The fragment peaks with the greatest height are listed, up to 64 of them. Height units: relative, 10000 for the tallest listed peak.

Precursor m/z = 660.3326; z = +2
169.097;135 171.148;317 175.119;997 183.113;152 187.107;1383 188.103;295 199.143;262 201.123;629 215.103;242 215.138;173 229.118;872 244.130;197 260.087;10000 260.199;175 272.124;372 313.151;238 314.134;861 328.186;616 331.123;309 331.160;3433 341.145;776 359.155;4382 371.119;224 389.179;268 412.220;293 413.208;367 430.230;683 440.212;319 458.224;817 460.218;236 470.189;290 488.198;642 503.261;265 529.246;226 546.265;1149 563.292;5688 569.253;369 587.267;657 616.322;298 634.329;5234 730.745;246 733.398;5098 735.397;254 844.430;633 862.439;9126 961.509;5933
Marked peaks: no ion series assigned
Candidate peptides: unknown
Measured neutral mass: 1318.651 Da

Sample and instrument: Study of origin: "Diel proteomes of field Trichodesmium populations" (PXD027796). The proteins had been digested by trypsin. Spectra from Q Exactive HF.